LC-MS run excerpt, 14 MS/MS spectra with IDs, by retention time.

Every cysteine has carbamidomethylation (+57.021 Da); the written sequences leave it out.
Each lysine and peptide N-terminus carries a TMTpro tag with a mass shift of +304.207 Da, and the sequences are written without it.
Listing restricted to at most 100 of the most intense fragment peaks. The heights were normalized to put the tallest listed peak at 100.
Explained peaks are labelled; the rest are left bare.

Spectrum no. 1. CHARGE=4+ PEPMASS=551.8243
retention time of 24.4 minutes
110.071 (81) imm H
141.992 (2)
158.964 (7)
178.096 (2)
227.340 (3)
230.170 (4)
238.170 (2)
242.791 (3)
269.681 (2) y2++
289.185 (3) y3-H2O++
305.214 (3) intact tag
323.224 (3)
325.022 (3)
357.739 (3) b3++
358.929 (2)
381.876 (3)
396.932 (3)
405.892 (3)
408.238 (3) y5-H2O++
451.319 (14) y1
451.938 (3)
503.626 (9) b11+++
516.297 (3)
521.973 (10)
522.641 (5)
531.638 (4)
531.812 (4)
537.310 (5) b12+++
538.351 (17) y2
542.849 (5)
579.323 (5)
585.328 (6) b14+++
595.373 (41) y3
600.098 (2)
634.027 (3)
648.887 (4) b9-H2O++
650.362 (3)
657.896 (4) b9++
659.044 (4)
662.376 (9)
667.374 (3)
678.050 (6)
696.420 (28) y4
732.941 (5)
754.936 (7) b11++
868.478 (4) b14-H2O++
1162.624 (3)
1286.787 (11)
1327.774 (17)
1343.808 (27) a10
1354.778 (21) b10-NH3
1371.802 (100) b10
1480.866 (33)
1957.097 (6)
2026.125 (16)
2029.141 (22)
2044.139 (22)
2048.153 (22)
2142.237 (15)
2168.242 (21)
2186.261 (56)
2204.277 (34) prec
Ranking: {"RPRPTTVTTGHTGSK": 0.99}
Modifications: only the fixed ones | Matched intensity: 54% | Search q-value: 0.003 | Observed mass: 2203.268 Da

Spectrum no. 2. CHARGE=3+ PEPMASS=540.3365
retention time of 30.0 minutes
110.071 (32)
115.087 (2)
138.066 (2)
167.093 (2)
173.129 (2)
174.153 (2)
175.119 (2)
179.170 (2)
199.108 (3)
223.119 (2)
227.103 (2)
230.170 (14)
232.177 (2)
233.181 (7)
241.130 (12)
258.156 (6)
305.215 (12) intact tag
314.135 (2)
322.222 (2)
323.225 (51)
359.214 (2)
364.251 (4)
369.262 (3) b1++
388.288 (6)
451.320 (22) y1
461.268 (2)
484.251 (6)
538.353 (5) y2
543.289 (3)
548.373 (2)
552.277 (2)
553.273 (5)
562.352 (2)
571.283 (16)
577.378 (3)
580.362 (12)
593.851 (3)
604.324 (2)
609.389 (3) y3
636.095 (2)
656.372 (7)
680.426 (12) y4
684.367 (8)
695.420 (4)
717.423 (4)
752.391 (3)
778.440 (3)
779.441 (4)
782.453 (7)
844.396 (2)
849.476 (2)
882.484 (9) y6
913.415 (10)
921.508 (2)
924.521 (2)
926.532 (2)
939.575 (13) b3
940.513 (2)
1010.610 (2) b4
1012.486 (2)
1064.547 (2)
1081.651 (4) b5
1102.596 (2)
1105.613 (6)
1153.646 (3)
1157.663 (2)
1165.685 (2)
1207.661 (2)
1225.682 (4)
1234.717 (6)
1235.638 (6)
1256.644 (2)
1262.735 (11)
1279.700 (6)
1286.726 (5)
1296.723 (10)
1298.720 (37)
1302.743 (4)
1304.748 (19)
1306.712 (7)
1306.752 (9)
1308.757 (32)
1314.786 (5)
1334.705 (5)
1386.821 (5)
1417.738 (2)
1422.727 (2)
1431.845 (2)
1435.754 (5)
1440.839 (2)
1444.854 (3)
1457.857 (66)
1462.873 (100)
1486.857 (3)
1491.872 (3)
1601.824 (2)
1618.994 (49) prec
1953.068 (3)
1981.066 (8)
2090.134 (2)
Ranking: {"KSDAASK": 0.90}
Modifications: only the fixed ones | Matched intensity: 16% | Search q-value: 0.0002 | Observed mass: 1617.988 Da

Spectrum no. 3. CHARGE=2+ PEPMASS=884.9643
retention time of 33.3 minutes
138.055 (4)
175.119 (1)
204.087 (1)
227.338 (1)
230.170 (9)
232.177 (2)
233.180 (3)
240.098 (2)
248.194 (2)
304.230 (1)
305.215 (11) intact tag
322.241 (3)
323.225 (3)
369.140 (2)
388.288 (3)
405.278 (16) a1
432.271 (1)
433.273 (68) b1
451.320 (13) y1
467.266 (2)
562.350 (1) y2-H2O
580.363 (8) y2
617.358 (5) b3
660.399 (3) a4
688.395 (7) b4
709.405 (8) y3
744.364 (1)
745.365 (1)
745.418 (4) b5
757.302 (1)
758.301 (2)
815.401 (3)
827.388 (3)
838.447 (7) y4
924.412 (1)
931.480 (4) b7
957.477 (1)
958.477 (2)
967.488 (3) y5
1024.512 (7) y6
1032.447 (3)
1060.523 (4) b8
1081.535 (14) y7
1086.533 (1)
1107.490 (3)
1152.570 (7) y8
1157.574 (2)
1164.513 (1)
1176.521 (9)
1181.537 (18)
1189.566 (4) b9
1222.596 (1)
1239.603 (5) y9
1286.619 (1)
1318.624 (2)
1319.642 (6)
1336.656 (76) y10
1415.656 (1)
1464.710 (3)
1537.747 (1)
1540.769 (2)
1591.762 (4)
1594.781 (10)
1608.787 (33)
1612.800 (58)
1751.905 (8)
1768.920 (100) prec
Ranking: {"QPSAGGEEEEK": 0.99}
Modifications: only the fixed ones | Matched intensity: 62% | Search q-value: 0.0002 | Observed mass: 1767.914 Da

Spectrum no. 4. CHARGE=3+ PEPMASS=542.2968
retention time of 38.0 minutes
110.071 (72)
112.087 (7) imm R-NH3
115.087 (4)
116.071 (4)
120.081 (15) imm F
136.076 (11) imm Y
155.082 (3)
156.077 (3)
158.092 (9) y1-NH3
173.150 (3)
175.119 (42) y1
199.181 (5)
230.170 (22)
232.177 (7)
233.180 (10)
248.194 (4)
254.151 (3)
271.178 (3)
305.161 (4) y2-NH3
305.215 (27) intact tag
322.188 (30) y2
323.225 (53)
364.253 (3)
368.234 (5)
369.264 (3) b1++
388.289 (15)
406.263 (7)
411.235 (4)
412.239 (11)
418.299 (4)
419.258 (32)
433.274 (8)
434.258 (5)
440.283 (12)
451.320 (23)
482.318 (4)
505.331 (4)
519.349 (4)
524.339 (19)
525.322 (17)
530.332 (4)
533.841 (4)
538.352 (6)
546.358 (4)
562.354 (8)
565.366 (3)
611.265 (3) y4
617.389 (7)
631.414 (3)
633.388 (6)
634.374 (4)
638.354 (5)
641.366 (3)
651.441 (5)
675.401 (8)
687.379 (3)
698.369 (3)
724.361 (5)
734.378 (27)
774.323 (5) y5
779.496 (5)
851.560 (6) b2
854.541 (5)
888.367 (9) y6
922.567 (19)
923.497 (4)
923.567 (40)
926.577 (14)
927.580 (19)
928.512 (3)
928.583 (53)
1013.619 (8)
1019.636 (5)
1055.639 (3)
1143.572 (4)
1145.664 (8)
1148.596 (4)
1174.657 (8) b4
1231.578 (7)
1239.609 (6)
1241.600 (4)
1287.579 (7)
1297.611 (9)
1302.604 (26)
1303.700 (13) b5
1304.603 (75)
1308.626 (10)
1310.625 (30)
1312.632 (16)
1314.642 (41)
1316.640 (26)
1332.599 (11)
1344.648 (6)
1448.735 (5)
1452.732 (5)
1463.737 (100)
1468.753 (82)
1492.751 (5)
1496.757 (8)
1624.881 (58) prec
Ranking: {"KNYCEFR": 0.90}
Modifications: only the fixed ones | Matched intensity: 18% | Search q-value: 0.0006 | Observed mass: 1623.869 Da

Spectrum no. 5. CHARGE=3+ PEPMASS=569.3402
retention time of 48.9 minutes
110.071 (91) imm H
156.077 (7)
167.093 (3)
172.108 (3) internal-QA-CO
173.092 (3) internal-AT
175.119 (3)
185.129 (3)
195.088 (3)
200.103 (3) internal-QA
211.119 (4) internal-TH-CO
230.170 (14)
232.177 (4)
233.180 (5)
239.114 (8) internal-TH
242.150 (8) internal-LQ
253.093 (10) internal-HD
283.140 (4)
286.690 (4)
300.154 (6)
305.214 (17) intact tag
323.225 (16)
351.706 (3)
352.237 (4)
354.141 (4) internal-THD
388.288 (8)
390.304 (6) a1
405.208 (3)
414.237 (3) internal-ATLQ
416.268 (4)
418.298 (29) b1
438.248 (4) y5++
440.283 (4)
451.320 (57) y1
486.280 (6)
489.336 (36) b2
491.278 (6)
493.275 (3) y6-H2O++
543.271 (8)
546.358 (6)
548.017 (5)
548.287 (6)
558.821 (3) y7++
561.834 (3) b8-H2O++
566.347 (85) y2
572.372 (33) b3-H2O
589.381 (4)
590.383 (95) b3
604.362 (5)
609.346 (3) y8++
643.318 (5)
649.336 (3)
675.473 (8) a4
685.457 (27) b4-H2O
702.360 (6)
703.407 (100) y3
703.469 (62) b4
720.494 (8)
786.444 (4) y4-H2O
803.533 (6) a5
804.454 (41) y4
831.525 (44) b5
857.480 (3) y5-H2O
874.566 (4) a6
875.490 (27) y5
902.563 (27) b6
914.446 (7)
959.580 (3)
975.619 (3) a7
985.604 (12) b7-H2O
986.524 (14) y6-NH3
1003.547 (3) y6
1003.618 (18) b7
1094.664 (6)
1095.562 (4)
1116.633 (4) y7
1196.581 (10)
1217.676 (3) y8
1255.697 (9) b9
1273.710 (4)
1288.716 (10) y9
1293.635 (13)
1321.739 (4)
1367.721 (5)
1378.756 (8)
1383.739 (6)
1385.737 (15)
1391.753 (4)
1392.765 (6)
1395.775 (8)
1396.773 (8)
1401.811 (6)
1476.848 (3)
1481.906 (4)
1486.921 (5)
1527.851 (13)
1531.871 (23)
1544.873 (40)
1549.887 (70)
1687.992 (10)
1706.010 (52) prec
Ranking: {"LATLQATHDK": 0.99}
Modifications: only the fixed ones | Matched intensity: 69% | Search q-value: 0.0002 | Observed mass: 1704.999 Da

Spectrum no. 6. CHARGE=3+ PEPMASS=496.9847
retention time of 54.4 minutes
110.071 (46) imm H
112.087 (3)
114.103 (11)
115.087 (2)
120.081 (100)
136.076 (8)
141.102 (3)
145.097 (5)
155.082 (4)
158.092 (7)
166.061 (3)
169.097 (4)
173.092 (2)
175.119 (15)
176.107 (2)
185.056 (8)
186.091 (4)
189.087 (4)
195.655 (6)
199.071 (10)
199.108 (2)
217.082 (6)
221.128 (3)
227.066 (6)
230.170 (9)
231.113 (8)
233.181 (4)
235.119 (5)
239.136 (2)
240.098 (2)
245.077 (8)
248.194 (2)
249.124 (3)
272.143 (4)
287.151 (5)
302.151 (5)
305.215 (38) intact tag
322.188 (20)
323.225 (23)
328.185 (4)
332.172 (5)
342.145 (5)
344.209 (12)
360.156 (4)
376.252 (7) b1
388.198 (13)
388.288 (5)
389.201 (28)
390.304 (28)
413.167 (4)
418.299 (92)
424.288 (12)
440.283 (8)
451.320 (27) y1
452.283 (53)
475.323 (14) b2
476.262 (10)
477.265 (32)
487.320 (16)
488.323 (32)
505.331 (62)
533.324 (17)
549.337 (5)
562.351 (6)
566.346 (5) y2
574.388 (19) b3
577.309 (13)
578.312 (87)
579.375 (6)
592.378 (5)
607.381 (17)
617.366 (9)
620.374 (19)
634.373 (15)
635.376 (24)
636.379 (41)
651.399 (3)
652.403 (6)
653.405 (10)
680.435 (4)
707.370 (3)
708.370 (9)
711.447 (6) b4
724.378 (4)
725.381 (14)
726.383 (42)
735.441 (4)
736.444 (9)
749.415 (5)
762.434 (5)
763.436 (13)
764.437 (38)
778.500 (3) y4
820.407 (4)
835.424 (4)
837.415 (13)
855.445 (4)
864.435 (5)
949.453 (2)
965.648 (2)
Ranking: {"AVVHVLDK": 0.90}
Modifications: only the fixed ones | Matched intensity: 12% | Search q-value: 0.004 | Observed mass: 1487.932 Da

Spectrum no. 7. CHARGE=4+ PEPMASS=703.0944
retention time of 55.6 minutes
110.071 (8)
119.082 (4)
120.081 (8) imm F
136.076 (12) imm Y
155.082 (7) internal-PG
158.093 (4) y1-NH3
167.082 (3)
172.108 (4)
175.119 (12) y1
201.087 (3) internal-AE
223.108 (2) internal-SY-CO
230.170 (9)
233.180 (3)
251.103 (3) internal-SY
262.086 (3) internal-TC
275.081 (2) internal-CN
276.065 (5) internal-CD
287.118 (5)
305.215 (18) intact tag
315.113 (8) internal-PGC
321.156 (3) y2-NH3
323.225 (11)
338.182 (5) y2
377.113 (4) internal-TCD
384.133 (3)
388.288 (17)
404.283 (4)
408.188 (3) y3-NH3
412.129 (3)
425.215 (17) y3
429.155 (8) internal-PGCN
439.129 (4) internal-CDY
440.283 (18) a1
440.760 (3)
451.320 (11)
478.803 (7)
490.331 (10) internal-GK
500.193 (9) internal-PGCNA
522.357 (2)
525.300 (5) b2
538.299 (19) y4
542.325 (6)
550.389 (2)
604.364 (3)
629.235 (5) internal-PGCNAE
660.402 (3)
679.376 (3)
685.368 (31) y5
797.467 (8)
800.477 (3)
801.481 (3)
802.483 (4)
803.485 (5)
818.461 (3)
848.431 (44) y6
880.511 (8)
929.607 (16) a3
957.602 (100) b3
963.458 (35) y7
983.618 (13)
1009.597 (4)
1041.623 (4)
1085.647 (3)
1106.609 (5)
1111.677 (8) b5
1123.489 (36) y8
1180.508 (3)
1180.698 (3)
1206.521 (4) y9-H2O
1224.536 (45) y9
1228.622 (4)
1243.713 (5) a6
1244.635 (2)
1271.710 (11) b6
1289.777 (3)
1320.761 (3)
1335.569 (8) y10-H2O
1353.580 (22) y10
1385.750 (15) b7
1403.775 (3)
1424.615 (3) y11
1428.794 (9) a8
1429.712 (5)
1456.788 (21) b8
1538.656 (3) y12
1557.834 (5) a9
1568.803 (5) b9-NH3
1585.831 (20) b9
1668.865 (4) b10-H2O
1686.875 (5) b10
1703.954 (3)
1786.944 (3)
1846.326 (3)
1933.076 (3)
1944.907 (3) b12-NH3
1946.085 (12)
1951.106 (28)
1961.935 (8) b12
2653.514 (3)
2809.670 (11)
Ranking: {"YGKPGCNAETCDYFLSYR": 0.99}
Modifications: only the fixed ones | Matched intensity: 71% | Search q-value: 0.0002 | Observed mass: 2808.348 Da

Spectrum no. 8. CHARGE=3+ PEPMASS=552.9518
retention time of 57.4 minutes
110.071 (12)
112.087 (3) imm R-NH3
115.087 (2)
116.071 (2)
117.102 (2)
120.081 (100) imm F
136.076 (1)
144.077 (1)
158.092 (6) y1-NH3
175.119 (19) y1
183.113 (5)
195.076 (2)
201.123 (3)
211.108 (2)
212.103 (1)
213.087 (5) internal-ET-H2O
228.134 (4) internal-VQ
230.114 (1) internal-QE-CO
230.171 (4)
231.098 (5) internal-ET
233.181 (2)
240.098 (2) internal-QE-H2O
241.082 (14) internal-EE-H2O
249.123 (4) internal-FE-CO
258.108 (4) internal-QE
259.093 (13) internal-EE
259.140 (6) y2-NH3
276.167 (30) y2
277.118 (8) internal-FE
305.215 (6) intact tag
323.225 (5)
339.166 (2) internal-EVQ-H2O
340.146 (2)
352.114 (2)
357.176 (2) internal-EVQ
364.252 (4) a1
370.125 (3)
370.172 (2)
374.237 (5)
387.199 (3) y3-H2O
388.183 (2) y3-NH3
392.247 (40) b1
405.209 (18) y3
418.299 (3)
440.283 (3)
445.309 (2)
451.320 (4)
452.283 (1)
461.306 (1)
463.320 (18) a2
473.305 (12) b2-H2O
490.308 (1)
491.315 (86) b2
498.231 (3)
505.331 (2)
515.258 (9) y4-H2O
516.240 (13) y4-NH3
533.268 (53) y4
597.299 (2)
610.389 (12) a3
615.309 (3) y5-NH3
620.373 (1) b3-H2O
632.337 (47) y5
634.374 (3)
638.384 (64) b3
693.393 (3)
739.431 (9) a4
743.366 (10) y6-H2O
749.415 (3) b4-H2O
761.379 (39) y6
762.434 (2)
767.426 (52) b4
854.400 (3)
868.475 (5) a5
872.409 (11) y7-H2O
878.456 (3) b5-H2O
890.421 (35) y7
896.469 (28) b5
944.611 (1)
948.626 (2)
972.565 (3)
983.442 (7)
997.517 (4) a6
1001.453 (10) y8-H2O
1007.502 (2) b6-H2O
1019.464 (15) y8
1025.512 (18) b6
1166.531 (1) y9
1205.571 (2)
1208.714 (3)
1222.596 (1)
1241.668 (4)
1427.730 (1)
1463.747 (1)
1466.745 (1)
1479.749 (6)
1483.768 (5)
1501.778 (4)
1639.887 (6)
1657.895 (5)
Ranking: {"SVFEEEVQETR": 0.99}
Modifications: only the fixed ones | Matched intensity: 86% | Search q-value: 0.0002 | Observed mass: 1655.834 Da

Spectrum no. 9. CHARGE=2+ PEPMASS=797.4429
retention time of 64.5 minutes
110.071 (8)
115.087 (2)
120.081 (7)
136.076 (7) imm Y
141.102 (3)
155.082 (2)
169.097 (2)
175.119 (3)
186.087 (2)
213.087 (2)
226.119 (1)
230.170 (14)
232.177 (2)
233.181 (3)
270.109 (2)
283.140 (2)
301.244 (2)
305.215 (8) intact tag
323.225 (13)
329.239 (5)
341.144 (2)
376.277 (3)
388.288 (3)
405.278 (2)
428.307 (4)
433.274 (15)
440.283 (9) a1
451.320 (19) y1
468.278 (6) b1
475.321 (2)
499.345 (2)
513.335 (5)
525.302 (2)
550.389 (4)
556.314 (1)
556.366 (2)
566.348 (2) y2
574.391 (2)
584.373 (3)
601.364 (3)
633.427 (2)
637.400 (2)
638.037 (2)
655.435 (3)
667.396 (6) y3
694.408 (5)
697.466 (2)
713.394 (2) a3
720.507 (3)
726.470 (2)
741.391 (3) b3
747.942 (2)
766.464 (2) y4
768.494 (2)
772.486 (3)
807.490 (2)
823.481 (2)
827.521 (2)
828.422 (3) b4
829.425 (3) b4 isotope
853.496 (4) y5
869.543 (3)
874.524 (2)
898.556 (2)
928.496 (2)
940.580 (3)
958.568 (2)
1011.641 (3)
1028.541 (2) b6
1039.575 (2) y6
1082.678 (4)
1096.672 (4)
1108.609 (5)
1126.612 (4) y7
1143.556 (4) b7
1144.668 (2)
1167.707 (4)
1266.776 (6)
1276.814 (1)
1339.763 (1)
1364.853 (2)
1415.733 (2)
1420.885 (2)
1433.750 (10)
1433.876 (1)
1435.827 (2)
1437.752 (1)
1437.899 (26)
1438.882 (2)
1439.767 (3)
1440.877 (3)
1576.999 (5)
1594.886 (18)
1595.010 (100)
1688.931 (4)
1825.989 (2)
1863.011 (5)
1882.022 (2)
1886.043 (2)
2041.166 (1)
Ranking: {"YSWSVTDK": 0.99}
Modifications: only the fixed ones | Matched intensity: 18% | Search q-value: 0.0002 | Observed mass: 1592.871 Da

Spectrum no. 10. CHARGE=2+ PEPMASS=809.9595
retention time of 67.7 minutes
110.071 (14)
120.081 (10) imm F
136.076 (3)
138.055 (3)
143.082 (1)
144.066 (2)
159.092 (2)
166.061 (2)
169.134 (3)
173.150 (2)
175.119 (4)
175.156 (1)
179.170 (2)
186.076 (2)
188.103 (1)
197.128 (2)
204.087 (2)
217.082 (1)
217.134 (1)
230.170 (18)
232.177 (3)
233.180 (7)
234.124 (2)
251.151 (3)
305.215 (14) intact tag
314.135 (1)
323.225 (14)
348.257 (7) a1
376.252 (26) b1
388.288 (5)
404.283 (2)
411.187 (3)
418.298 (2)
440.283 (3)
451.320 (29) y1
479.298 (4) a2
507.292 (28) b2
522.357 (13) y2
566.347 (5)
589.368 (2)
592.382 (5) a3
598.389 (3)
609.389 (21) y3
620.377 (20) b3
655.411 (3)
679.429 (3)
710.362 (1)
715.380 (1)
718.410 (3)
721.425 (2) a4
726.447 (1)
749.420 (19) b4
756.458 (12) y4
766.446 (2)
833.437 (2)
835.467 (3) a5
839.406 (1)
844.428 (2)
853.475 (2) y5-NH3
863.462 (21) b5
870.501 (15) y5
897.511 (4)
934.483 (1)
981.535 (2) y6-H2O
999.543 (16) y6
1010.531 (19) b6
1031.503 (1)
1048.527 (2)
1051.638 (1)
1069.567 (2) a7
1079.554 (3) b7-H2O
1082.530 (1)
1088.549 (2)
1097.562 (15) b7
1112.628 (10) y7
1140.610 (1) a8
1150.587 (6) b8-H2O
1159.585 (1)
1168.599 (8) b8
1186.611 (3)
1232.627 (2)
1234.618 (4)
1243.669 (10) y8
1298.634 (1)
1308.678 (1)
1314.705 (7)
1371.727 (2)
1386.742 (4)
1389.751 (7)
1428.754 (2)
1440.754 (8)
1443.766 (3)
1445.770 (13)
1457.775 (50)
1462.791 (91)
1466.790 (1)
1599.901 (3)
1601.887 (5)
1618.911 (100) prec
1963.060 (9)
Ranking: {"AMIENFSAK": 0.99}
Modifications: only the fixed ones | Matched intensity: 54% | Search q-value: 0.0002 | Observed mass: 1617.904 Da

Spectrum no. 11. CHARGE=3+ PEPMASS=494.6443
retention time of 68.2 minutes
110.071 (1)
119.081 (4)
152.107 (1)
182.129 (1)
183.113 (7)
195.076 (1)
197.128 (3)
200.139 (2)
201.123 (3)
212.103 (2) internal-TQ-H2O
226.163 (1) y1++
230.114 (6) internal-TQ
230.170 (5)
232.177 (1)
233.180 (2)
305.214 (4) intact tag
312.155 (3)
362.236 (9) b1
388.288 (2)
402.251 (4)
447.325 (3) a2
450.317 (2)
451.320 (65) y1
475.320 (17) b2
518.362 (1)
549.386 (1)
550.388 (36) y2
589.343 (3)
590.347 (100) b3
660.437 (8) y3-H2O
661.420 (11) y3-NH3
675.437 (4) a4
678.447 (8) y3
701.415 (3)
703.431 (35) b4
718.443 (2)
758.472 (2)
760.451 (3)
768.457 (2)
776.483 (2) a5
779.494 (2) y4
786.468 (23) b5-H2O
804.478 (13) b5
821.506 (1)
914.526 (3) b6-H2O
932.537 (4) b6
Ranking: {"GIDLTQVK": 0.99}
Modifications: only the fixed ones | Matched intensity: 86% | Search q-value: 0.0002 | Observed mass: 1480.911 Da

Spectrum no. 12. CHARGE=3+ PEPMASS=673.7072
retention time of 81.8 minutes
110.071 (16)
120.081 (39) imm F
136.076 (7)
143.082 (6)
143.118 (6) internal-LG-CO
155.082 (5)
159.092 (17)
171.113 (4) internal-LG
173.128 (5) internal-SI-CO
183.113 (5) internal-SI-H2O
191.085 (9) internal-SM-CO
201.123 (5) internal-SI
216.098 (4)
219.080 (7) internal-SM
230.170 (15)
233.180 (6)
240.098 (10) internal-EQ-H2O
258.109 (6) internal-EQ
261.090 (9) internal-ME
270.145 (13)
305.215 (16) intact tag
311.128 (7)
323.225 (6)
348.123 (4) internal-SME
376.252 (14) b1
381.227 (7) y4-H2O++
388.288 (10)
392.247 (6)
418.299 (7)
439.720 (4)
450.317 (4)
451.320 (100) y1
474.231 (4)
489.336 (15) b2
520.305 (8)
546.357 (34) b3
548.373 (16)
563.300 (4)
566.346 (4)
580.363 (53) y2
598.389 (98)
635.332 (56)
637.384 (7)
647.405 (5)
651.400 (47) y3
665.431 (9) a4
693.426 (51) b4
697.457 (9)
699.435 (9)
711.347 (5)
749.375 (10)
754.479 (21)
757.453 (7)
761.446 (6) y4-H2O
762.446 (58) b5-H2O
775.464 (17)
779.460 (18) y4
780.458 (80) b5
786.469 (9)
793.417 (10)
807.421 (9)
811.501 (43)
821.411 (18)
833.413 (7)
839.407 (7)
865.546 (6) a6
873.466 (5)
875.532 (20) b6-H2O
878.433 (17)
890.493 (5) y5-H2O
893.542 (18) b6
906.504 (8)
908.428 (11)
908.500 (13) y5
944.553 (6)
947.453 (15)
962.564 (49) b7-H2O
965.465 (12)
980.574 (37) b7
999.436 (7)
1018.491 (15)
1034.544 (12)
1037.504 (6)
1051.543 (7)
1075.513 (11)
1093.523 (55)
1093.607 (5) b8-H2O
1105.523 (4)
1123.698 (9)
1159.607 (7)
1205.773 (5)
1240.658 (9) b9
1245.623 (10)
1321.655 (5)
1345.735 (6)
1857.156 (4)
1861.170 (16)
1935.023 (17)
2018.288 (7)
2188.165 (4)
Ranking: {"ALGFSISMEQAEK": 0.99}
Modifications: only the fixed ones | Matched intensity: 49% | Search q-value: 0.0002 | Observed mass: 2018.100 Da

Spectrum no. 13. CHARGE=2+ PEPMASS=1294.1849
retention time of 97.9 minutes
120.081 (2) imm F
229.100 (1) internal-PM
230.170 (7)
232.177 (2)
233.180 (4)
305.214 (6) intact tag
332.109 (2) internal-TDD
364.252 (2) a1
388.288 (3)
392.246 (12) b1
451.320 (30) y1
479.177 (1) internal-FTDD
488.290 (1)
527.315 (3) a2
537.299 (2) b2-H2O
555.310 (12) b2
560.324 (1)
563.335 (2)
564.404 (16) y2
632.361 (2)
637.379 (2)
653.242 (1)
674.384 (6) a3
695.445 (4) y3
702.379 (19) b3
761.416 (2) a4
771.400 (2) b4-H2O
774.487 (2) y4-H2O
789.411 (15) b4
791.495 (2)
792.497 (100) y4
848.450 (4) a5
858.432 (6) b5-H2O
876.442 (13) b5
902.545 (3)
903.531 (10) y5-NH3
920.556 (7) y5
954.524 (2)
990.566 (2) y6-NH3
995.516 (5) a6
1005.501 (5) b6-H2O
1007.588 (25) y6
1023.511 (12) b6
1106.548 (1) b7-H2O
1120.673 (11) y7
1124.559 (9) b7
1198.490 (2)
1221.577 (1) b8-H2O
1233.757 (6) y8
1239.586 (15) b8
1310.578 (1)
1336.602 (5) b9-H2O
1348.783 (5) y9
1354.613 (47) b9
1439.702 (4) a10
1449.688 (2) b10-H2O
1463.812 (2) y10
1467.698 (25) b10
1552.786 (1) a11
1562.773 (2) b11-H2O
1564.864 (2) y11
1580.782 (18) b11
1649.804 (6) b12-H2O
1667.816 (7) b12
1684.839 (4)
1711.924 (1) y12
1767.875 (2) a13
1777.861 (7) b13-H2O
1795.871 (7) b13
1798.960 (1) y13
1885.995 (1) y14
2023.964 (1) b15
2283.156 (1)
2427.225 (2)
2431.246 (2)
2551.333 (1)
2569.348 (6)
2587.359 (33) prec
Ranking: {"SYFSSFTDDIISQPMLK": 0.99}
Modifications: only the fixed ones | Matched intensity: 91% | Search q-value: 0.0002 | Observed mass: 2586.355 Da

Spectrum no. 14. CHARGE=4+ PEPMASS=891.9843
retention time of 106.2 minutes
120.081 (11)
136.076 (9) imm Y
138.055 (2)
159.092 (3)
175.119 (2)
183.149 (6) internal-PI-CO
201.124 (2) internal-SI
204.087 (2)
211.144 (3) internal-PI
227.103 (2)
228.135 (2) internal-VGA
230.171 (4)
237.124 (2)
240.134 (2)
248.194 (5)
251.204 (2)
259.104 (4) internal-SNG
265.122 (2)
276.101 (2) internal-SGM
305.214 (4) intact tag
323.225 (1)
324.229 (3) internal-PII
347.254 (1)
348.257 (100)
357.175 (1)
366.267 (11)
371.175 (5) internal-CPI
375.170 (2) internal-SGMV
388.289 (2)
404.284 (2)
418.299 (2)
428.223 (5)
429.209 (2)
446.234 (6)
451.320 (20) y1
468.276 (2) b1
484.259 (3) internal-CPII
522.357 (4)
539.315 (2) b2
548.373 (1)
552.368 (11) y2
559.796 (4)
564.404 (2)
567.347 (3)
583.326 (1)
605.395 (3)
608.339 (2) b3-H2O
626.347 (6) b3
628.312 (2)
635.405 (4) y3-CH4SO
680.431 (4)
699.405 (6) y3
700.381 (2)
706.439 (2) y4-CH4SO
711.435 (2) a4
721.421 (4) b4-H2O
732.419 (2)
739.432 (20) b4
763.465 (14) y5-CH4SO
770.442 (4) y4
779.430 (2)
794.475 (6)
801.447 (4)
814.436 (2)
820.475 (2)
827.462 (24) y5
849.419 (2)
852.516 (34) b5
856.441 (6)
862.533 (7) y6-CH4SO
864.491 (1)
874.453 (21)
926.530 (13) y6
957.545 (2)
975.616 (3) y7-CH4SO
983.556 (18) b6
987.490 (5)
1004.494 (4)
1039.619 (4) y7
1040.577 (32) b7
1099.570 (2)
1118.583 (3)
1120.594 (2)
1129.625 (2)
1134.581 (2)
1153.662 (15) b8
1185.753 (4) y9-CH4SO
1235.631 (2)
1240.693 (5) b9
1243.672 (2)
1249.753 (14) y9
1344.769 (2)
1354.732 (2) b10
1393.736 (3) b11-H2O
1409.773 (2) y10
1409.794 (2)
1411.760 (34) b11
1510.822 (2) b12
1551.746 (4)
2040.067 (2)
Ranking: {"YASILMGISNGVGTLSGMVCPIIVGAM(ox)TK": 0.90, "YASILMGISNGVGTLSGMVCPLIVGAM(ox)TK": 0.10}
Leucine and isoleucine cannot be told apart here.
Modifications: oxidation on M27 | Matched intensity: 57% | Observed mass: 3563.908 Da

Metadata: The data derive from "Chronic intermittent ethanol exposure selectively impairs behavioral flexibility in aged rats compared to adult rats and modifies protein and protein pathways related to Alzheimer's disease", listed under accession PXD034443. Species of origin: Rattus norvegicus. Sample details: material: hippocampus; time: young adult (8 weeks old at start); tmt mix: ethanol gavage and water gavage rats; fraction: 10. Digest: trypsin. Mass spectrometer used: Q Exactive HF.